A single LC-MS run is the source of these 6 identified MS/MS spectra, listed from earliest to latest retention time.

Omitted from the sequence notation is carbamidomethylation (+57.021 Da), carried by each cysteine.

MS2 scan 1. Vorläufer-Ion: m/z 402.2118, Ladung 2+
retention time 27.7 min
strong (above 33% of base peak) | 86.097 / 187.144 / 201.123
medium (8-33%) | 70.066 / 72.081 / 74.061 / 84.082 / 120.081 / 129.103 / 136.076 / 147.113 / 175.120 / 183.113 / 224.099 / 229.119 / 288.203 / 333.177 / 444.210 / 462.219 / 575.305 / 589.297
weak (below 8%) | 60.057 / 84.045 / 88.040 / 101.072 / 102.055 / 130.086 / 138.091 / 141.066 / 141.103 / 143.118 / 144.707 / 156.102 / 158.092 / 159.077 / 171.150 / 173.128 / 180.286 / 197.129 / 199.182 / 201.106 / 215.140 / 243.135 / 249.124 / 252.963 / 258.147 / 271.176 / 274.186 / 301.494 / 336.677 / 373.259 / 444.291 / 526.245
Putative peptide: DLLEGEK [0.90]
Fragment matches:
immonium E-H2O	84.05
immonium K-NH3	84.08
immonium L/I	86.10
a1	88.04
immonium E	102.06
y1-H2O	129.10
y1-NH3	130.09
y1	147.11
a2	201.12
int(LE-CO)	215.14
b2	229.12
int(LE)	243.14
y2-H2O	258.15
y3	333.18
y4-H2O	444.21
y4	462.22
y5	575.31

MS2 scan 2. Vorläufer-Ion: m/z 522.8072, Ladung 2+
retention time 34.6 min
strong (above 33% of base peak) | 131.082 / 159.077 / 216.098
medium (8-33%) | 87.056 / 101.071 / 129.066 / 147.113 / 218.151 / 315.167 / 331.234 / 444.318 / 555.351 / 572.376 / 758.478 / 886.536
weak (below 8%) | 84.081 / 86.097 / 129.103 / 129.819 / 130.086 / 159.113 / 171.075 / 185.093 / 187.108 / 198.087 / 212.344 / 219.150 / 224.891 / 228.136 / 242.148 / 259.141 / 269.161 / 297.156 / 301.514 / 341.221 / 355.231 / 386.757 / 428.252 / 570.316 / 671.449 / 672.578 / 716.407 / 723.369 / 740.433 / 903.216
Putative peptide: SAGASVQLLAK [0.99]
Fragment matches:
immonium K-NH3	84.08
immonium L/I	86.10
immonium Q	101.07
int(AG)	129.07
y1-H2O	129.10
y1-NH3	130.09
a2	131.08
y1	147.11
b2	159.08
int(SV-CO)	159.11
int(SV)	187.11
b3-H2O	198.09
b3	216.10
y2	218.15
int(VQ)	228.14
int(QL)	242.15
int(SVQ-H2O)	297.16
int(SVQ)	315.17
y3	331.23
int(VQL)	341.22
int(QLL)	355.23
int(SVQL)	428.25
y4	444.32
y5-NH3	555.35
y5	572.38
y6	671.45
y7	758.48
y9	886.54

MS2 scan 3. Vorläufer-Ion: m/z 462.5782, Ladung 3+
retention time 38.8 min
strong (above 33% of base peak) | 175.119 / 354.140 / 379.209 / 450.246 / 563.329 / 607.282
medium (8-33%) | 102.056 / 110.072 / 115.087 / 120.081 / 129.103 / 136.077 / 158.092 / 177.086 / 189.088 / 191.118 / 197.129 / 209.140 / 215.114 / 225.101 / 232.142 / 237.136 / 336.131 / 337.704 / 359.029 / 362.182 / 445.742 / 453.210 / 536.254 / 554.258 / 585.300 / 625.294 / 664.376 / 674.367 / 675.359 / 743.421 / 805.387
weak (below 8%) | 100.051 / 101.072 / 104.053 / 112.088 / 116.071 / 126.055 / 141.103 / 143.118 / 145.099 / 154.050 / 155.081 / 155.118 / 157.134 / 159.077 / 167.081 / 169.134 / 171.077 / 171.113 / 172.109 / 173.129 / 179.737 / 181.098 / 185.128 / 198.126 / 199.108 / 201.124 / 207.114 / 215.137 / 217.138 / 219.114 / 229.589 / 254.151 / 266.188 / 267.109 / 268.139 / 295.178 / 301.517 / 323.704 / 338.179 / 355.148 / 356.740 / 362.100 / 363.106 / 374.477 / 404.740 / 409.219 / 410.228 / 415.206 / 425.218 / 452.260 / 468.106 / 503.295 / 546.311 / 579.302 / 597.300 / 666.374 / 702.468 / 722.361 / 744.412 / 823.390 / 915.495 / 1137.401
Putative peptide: SEHVTAPTLAFGR [0.99]
Fragment matches:
immonium E	102.06
immonium H	110.07
immonium R-NH3	112.09
immonium F	120.08
int(LA-CO)	157.13
y1-NH3	158.09
int(PT-CO)	171.11
int(VT-CO)	173.13
y1	175.12
int(PT-H2O)	181.10
int(LA)	185.13
a2	189.09
int(AF-CO)	191.12
int(TL-H2O)	197.13
int(PT)	199.11
int(VT)	201.12
int(HV-CO)	209.14
y2-NH3	215.11
int(TL)	215.14
int(AF)	219.11
y2	232.14
int(HV)	237.14
int(EH)	267.11
b3-H2O	336.13
b3	354.14
y3-NH3	362.18
y3	379.21
int(HVTA)	409.22
a4	425.22
y4	450.25
b4	453.21
b5	554.26
y5	563.33
b12-H2O++	597.30
b6-H2O	607.28
b6	625.29
y6	664.38
y7-H2O	743.42
b8-H2O	805.39
b8	823.39

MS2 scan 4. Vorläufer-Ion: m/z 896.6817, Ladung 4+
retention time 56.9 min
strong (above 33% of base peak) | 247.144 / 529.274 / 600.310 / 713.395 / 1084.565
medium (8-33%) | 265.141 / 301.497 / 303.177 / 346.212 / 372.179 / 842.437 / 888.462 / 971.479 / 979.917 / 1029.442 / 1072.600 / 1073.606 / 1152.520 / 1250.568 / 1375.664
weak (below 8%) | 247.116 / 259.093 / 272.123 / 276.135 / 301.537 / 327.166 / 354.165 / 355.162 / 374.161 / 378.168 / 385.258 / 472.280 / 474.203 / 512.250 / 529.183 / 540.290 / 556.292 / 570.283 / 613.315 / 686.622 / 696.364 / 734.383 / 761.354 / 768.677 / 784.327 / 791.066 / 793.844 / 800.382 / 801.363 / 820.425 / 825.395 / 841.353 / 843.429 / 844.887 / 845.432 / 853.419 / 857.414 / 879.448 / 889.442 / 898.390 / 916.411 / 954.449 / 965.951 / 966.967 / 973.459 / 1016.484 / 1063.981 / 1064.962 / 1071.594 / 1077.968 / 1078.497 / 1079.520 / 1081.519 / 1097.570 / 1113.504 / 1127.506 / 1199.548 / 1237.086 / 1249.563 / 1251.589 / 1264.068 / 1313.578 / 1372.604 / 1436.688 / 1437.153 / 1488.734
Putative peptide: VFVYDCPDDDGVRHVGVVCNPVLEELAPEQR [0.90]
Fragment matches:
b2	247.14
int(EE)	259.09
y4++	265.14
int(DGV)	272.12
y2	303.18
b3	346.21
int(LEE-H2O)	354.17
int(PEQ)	355.16
int(LEE)	372.18
int(VYD)	378.17
y4-NH3	512.25
y4	529.27
y5	600.31
y6-NH3	696.36
y6	713.40
b20+++	768.68
b6	784.33
y7	842.44
b16++	916.41
y8-NH3	954.45
y8	971.48
y9	1084.57
b20++	1152.52
b22++	1250.57

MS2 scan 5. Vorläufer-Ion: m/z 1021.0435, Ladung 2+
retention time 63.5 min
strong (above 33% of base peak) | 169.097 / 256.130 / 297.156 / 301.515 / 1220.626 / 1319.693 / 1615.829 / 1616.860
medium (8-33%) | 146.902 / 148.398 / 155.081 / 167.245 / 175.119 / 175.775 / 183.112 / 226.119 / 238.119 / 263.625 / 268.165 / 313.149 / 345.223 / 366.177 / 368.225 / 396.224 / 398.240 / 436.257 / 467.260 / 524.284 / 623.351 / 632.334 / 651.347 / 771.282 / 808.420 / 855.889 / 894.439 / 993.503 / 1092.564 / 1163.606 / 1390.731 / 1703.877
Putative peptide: GIPASPGAAVGAVVFDSAEAVR [0.99]
Fragment matches:
int(PG)	155.08
int(PA)	169.10
y1	175.12
int(PGA)	226.12
int(PAS-H2O)	238.12
int(PAS)	256.13
b3	268.17
int(PGAA)	297.16
int(ASPG)	313.15
y3	345.22
int(PGAAV)	396.22
a8	623.35
y6	632.33
b8	651.35
y17++	808.42
y8	894.44
y9	993.50
y10	1092.56
y11	1163.61
y12	1220.63
y13	1319.69
y14	1390.73
y17	1615.83

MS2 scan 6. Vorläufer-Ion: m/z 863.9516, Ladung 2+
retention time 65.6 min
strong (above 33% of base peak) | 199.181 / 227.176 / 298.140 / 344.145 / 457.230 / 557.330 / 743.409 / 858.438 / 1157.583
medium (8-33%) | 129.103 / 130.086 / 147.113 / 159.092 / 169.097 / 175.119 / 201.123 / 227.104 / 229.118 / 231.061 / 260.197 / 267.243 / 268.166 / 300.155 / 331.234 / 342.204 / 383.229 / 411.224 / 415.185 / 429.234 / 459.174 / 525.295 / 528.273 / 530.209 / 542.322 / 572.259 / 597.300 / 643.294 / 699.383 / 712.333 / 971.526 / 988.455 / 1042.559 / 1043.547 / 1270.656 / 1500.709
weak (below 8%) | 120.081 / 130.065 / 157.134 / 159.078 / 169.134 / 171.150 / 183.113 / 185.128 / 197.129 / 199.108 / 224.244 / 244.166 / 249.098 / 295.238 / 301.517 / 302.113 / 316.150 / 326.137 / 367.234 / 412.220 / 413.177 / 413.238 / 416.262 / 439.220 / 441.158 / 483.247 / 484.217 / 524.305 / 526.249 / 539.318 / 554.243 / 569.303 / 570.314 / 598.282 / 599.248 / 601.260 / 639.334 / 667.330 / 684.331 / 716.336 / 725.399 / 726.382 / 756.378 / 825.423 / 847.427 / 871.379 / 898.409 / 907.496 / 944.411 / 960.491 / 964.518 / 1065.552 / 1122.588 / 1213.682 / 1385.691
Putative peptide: LLDDLDALDWPEAIK [0.99]
Fragment matches:
y1-H2O	129.10
y1-NH3	130.09
y1	147.11
int(AL-CO)	157.13
immonium W	159.09
int(AL)	185.13
int(PE-CO)	199.11
a2	199.18
int(LD-CO)	201.12
int(PE)	227.10
b2	227.18
int(LD)	229.12
int(DD)	231.06
y2	260.20
int(PEA)	298.14
int(LDA)	300.16
int(DW)	302.11
y3	331.23
b3	342.20
int(LDD)	344.15
int(PEAI)	411.22
int(LDAL)	413.24
int(DLDA)	415.19
a4	429.23
b4-H2O	439.22
b4	457.23
int(DDLD)	459.17
int(WPEA)	484.22
y5-H2O	539.32
a5	542.32
y5	557.33
b5	570.31
b6-H2O	667.33
y6-H2O	725.40
y6-NH3	726.38
y6	743.41
b7	756.38
y7	858.44
y8	971.53
y9	1042.56
y10	1157.58
y12	1385.69
y13	1500.71

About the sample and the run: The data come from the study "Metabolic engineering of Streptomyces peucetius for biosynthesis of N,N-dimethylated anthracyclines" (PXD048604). Derived from Streptomyces peucetius subsp. caesius. For digestion, trypsin was used. The instrument was Q Exactive HF, and the fragmentation method was HCD.